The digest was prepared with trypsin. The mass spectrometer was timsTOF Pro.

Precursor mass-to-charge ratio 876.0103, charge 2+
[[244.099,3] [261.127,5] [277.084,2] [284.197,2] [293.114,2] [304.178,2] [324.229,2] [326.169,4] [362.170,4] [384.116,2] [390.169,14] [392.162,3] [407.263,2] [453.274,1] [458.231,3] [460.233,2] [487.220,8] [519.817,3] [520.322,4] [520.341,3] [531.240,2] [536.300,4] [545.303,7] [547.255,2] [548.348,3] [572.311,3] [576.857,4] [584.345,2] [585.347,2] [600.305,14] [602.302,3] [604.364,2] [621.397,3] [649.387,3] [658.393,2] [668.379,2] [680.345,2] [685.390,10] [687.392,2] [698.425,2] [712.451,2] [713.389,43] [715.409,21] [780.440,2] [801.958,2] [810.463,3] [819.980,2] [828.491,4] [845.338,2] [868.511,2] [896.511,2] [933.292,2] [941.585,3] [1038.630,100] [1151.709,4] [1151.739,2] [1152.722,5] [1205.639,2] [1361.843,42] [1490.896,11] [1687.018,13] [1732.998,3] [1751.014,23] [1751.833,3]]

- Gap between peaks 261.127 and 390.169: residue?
  Gap 129.042: glutamate (E), residue mass 129.043.

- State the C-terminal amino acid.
  It is arginine (R).

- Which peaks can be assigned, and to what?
  261.127 b(2), 277.084 internal-M(+15.99)E, 284.197 internal-LLG, 324.229 internal-PLL, 326.169 b(3)-CH4SO, 362.170 a(3), 390.169 b(3), 487.220 b(4), 519.817 y(10)++, 545.303 y(5), 572.311 a(5), 600.305 b(5), 649.387 b(6)-CH4SO, 658.393 y(6), 685.390 a(6), 713.389 b(6), 715.409 y(7), 810.463 y(15)-H2O++, 828.491 y(8), 941.585 y(9), 1038.630 y(10), 1151.709 y(11), 1152.722 y(11) 13C, 1361.843 y(13), 1490.896 y(14), 1751.014 precursor

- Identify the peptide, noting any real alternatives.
  LM(+15.99)EPLLPLLGLIEGAR - 99%

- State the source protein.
  KRR1 small subunit processome component homolog (A0A8C7VNU8, Oncorhynchus mykiss), residues 466 to 481 (not unique: other genes encoding it, 2).